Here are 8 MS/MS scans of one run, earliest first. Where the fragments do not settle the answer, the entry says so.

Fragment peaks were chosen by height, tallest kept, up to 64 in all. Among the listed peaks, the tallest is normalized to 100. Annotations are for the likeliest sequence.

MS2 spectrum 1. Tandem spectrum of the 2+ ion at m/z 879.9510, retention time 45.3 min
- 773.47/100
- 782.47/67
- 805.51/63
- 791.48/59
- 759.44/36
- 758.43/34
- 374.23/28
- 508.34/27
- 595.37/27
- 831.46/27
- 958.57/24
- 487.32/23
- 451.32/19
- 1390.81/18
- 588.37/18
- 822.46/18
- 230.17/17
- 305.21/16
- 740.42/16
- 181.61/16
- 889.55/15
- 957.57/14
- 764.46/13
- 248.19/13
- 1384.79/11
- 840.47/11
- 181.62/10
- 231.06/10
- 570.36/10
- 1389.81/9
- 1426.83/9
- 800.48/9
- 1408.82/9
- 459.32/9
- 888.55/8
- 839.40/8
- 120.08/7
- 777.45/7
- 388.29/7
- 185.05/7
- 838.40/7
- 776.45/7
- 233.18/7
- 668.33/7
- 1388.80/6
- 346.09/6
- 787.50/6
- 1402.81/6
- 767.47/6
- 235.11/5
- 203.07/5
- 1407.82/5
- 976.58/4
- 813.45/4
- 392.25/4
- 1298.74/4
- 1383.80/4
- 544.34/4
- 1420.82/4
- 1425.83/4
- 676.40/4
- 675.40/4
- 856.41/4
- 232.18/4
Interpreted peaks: 805.51 (y5+) | 508.34 (y2+) | 595.37 (y3+) | 487.32 (b2-H3PO4+) | 451.32 (y1+) | 588.37 (b3-H3PO4+) | 305.21 (tag ion) | 888.55 (y6-H3PO4+) | 668.33 (b3-H2O+) | 787.50 (y5-H2O+) | 675.40 (b4-H3PO4+) | 856.41 (b5-H3PO4+)
Interpretation: (tmtpro)-S(ph)ITST(ph)PLSGK(tmtpro)
Posterior probability: 0.75
Runners-up: (tmtpro)-SIT(ph)ST(ph)PLSGK(tmtpro) (0.15); (tmtpro)-SITS(ph)T(ph)PLSGK(tmtpro) (0.05)
Same sequence; the site is what is uncertain.
Species: Homo sapiens

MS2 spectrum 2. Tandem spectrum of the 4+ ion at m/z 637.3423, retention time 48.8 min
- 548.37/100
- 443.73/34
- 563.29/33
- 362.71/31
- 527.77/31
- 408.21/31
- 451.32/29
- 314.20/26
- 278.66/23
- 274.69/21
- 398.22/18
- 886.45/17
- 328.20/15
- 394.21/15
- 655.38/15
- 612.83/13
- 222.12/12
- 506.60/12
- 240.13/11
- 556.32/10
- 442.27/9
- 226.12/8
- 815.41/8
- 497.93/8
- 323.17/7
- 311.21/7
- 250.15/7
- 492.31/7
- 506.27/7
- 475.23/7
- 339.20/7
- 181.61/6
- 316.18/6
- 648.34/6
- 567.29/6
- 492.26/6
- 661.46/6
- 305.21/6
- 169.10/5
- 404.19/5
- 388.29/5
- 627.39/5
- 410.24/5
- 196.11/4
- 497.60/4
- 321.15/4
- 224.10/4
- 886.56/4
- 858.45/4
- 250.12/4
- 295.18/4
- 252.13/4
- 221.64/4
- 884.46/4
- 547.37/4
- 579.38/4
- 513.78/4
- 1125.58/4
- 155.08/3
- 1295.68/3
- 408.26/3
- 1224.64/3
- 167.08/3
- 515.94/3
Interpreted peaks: 548.37 (y2+) | 443.73 (b6++) | 563.29 (b9++) | 527.77 (b8++) | 408.21 (b5++) | 451.32 (y1+) | 278.66 (b3++) | 274.69 (y2++) | 886.45 (b6+) | 328.20 (b4++) | 655.38 (b4+) | 612.83 (b10++) | 240.13 (int(APA)) | 556.32 (b3+) | 442.27 (b1+) | 226.12 (int(PGA)) | 815.41 (b5+) | 323.17 (int(PPGA)) | 250.15 (b2++) | 492.31 (y7++) | 339.20 (int(PAAV)) | 648.34 (b11++) | 567.29 (y8-NH3++) | 492.26 (b7++) | 661.46 (y3+) | 305.21 (tag ion) | 169.10 (int(AP)) | 627.39 (a4+) | 410.24 (int(PAAVA)) | 886.56 (y6+) | 858.45 (a6+) | 252.13 (int(PPG)) | 221.64 (b1++) | 1125.58 (b9+) | 155.08 (int(PG)) | 1295.68 (b11+) | 1224.64 (b10+)
Interpretation: (tmtpro)-HGGVC(cam)APAAVATS(ph)PPGAIPK(tmtpro)
Posterior probability: 0.90
Runners-up: (tmtpro)-HGGVC(cam)APAAVAT(ph)SPPGAIPK(tmtpro) (0.10)
Same sequence; the site is what is uncertain.
Species: Homo sapiens

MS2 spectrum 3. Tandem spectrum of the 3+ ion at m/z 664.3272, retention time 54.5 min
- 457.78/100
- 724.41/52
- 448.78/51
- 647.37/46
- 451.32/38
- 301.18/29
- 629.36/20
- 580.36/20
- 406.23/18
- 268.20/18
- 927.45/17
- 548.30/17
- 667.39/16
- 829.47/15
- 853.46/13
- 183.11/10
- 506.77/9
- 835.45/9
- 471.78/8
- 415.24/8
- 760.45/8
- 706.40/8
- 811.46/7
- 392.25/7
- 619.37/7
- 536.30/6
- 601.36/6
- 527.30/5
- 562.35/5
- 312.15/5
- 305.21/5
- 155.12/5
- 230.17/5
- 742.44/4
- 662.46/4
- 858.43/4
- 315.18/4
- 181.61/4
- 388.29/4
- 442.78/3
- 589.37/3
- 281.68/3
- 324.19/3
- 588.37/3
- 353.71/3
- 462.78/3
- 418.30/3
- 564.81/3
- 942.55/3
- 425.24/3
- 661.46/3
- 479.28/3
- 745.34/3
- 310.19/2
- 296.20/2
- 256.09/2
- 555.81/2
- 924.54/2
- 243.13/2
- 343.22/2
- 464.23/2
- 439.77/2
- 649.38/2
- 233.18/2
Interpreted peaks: 724.41 (y4+) | 647.37 (b4-H3PO4+) | 451.32 (y1+) | 580.36 (y2+) | 927.45 (b6-H3PO4+) | 548.30 (b3-H3PO4+) | 667.39 (y3+) | 853.46 (y5+) | 835.45 (y5-H2O+) | 760.45 (b5-H3PO4+) | 706.40 (y4-H2O+) | 392.25 (b1+) | 562.35 (y2-H2O+) | 305.21 (tag ion) | 858.43 (b5+) | 281.68 (y2-H2O++) | 353.71 (y4-H2O++) | 479.28 (b2+) | 745.34 (b4+) | 649.38 (y3-H2O+)
Interpretation: (tmtpro)-SSS(ph)VLS(ph)LEGSEK(tmtpro)
Posterior probability: 0.95
Species: Homo sapiens

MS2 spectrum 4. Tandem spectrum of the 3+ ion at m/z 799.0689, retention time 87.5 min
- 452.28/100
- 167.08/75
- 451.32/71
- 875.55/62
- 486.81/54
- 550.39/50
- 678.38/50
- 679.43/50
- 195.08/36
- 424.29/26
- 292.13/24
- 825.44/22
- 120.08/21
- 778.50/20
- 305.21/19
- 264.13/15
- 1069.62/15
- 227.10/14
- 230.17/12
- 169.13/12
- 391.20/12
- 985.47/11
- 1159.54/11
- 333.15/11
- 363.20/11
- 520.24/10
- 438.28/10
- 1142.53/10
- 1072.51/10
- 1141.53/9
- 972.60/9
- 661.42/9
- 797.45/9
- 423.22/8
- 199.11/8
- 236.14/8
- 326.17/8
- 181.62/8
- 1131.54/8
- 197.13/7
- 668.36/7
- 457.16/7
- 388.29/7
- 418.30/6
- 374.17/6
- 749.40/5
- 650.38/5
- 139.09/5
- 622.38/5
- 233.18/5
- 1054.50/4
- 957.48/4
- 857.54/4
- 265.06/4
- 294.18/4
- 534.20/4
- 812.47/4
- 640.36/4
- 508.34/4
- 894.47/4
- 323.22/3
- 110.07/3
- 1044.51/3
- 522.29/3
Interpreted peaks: 452.28 (b1+) | 451.32 (y1+) | 875.55 (y5+) | 486.81 (y6++) | 550.39 (y2+) | 678.38 (b3+) | 679.43 (y3+) | 424.29 (a1+) | 825.44 (b4+) | 120.08 (imm F) | 778.50 (y4+) | 305.21 (tag ion) | 227.10 (int(PE)) | 169.13 (int(PV-CO)) | 985.47 (b5+) | 1159.54 (b7+) | 438.28 (y5++) | 1142.53 (b7-H2O+ M+1) | 1072.51 (b6+) | 1141.53 (b7-H2O+) | 972.60 (y6+) | 661.42 (y3-H2O+) | 797.45 (a4+) | 423.22 (int(PPVE)) | 199.11 (int(PE-CO)) | 326.17 (int(PVE)) | 1131.54 (a7+) | 197.13 (int(PV)) | 374.17 (int(PEF)) | 650.38 (a3+) | 1054.50 (b6-H2O+) | 957.48 (a5+) | 857.54 (y5-H2O+) | 265.06 (int(PS(ph))) | 294.18 (int(PPV)) | 534.20 (int(PEFC(cam))) | 1044.51 (a6+) | 522.29 (int(PPVEV))
Interpretation: (tmtpro)-FPEFC(cam)SSPS(ph)PPVEVK(tmtpro)
Posterior probability: 0.95
Species: Homo sapiens

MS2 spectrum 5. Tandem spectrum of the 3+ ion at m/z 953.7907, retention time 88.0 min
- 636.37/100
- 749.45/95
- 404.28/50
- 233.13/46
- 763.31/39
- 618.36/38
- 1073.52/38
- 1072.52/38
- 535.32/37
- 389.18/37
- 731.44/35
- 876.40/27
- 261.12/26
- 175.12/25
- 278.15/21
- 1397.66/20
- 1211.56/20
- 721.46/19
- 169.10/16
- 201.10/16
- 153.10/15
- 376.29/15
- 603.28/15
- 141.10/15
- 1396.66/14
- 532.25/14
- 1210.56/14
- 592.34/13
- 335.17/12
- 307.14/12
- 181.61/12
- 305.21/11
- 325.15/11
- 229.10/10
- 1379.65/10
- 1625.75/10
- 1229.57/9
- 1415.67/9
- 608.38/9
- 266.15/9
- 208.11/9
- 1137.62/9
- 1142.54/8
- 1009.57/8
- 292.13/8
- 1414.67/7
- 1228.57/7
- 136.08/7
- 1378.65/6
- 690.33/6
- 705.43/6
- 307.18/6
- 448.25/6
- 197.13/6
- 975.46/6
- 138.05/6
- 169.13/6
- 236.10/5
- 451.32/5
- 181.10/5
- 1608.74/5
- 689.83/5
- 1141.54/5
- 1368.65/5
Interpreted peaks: 636.37 (b3+) | 749.45 (b4+) | 404.28 (b1+) | 233.13 (int(PY-CO)) | 763.31 (y7+) | 618.36 (b3-H2O+) | 1073.52 (y10+ M+1) | 1072.52 (y10+) | 535.32 (b2+) | 389.18 (int(PYQ)) | 731.44 (b4-H2O+) | 876.40 (y8+) | 261.12 (int(PY)) | 175.12 (y1+) | 1397.66 (y14-H3PO4+ M+1) | 721.46 (a4+) | 169.10 (int(PA)) | 201.10 (int(PM-CO)) | 376.29 (a1+) | 603.28 (y6+) | 141.10 (int(PA-CO)) | 1396.66 (y14-H3PO4+) | 532.25 (y5+) | 305.21 (tag ion) | 229.10 (int(PM)) | 1229.57 (y12-H3PO4+ M+1) | 608.38 (a3+) | 1137.62 (b7+) | 1009.57 (b6+) | 292.13 (int(YQ)) | 1228.57 (y12-H3PO4+) | 136.08 (imm Y) | 197.13 (int(PV)) | 975.46 (y9+) | 169.13 (int(PV-CO)) | 1141.54 (y11-H3PO4+)
Interpretation: (tmtpro)-VMTIPYQPMPASS(ph)PVIC(cam)AGGQDR
Posterior probability: 0.90
Runners-up: (tmtpro)-VMTIPYQPMPAS(ph)SPVIC(cam)AGGQDR (0.05)
Same sequence; the site is what is uncertain.
Species: Homo sapiens

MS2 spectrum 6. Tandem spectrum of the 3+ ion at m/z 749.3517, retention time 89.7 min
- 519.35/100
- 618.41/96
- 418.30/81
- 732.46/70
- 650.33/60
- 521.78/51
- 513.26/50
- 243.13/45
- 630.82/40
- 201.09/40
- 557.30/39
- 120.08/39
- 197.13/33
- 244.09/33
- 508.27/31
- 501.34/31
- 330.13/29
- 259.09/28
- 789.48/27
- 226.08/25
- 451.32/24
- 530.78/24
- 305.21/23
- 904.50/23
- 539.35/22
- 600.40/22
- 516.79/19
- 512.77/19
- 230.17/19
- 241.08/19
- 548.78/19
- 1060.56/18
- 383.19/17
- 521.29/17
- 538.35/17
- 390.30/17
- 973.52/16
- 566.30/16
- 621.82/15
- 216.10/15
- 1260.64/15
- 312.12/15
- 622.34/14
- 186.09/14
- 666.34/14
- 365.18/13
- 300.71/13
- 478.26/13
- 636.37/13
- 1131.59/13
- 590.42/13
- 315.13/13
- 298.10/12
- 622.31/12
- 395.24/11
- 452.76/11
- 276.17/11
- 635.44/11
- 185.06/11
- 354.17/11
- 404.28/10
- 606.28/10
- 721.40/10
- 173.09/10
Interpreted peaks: 519.35 (b2+) | 618.41 (b3+) | 418.30 (b1+) | 732.46 (b4+) | 243.13 (y2-H2O+) | 501.34 (b2-H2O+) | 330.13 (int(EAE)) | 789.48 (b5+) | 305.21 (tag ion) | 904.50 (b6+) | 600.40 (b3-H2O+) | 1060.56 (b8-H3PO4+) | 390.30 (a1+) | 973.52 (b7-H3PO4+) | 1260.64 (b10-H3PO4+) | 312.12 (int(EAE-H2O)) | 1131.59 (b9-H3PO4+) | 590.42 (a3+) | 315.13 (int(ANE))
Interpretation: (tmtpro)-ITVNGDS(ph)SAEAEELANEI
Posterior probability: 0.75
Runners-up: (tmtpro)-ITVNGDSS(ph)AEAEELANEI (0.25)
Same sequence; the site is what is uncertain.
Species: Homo sapiens

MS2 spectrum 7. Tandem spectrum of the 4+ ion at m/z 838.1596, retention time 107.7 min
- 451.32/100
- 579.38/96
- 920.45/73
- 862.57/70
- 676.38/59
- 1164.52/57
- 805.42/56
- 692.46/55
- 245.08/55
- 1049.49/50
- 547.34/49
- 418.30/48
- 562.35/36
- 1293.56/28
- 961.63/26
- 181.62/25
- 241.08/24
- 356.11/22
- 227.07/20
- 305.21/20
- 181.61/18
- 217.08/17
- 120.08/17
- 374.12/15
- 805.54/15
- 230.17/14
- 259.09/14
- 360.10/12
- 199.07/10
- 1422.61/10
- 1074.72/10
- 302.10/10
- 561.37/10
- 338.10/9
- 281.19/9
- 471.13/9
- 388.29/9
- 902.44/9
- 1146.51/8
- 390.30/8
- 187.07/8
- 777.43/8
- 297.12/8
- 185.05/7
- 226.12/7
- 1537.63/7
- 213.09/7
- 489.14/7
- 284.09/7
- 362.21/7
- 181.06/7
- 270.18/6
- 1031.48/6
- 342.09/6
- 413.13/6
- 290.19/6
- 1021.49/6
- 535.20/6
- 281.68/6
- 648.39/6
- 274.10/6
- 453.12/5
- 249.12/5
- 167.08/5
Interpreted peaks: 451.32 (y1+) | 579.38 (y2+) | 920.45 (b5+) | 862.57 (y5+) | 676.38 (b3+) | 1164.52 (b7+) | 805.42 (b4+) | 692.46 (y3+) | 245.08 (int(ED)) | 1049.49 (b6+) | 547.34 (b2+) | 418.30 (b1+) | 562.35 (y2-NH3+) | 1293.56 (b8+) | 961.63 (y6+) | 241.08 (int(EE-H2O)) | 356.11 (int(EED-H2O)) | 227.07 (int(ED-H2O)) | 305.21 (tag ion) | 217.08 (int(ES)) | 120.08 (imm F) | 374.12 (int(EED)) | 805.54 (y4+) | 259.09 (int(EE)) | 360.10 (int(DED)) | 199.07 (int(ES-H2O)) | 1422.61 (b9+) | 1074.72 (y7+) | 302.10 (int(EDG)) | 561.37 (y2-H2O+) | 902.44 (b5-H2O+) | 1146.51 (b7-H2O+) | 390.30 (a1+) | 187.07 (int(GE)) | 777.43 (a4+) | 1537.63 (b10+) | 489.14 (int(EDED)) | 284.09 (int(EDG-H2O)) | 362.21 (int(TFL)) | 270.18 (int(LVG)) | 1031.48 (b6-H2O+) | 342.09 (int(DED-H2O)) | 290.19 (y2++) | 1021.49 (a6+) | 281.68 (y2-NH3++) | 648.39 (a3+) | 274.10 (int(GES)) | 249.12 (int(TF))
Interpretation: (tmtpro)-LEEEDEDEEDGESGC(cam)TFLVGLIQK(tmtpro)
Posterior probability: 0.99
Species: Homo sapiens

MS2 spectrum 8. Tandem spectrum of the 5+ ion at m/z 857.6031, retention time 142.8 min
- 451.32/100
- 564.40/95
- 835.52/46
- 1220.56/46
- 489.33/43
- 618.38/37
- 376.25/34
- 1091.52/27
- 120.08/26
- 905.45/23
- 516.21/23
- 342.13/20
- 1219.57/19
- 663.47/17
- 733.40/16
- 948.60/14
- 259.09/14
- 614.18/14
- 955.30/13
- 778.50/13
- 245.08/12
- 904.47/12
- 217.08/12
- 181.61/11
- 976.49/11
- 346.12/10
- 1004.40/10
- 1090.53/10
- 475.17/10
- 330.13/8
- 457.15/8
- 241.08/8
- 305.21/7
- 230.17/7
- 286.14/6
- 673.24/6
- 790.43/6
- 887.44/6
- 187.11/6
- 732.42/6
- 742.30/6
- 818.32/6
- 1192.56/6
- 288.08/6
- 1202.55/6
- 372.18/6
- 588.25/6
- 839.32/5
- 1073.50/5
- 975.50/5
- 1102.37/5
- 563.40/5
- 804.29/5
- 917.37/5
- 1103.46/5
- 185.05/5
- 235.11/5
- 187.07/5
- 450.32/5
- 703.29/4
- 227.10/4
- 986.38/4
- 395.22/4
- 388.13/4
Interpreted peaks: 451.32 (y1+) | 564.40 (y2+) | 835.52 (y5+) | 489.33 (b2+) | 618.38 (b3+) | 376.25 (b1+) | 120.08 (imm F) | 342.13 (int(DEP)) | 1219.57 (b9+) | 663.47 (y3+) | 948.60 (y6+) | 259.09 (int(EE)) | 614.18 (int(PS(ph)FSD)) | 778.50 (y4+) | 245.08 (int(DE)) | 904.47 (b6+) | 217.08 (int(SE)) | 346.12 (int(SEE)) | 1090.53 (b8+) | 475.17 (int(SEEE)) | 330.13 (int(VDD)) | 457.15 (int(DPED)) | 241.08 (int(EE-H2O)) | 305.21 (tag ion) | 286.14 (int(LGD)) | 887.44 (b6-NH3+) | 187.11 (int(VS)) | 732.42 (b4+) | 1202.55 (b9-NH3+) | 372.18 (int(EEL)) | 1073.50 (b8-NH3+) | 975.50 (b7+) | 235.11 (int(FS)) | 187.07 (int(DA)) | 703.29 (int(PEDFVD)) | 227.10 (int(EP)) | 388.13 (int(EEE))
Interpretation: (tmtpro)-ALENGDADEPS(ph)FSDPEDFVDDVSEEELLGDVLK(tmtpro)
Posterior probability: 0.45
Runners-up: (tmtpro)-ALENGDADEPSFS(ph)DPEDFVDDVSEEELLGDVLK(tmtpro) (0.25); (tmtpro)-ALENGDADEPSFSDPEDFVDDVS(ph)EEELLGDVLK(tmtpro) (0.20)
Same sequence; the site is what is uncertain.
Species: Homo sapiens

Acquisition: This one is from Homo sapiens. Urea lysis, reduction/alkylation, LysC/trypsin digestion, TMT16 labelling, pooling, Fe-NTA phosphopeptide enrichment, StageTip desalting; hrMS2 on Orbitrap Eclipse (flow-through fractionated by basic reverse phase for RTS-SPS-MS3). Experimental condition: strain: RPE1; material: cells; tmt mix: wild type and Cdh1 mutant, barasertib and untreated. Digestion was done with trypsin. Fragmentation by HCD; spectra measured on Orbitrap Eclipse.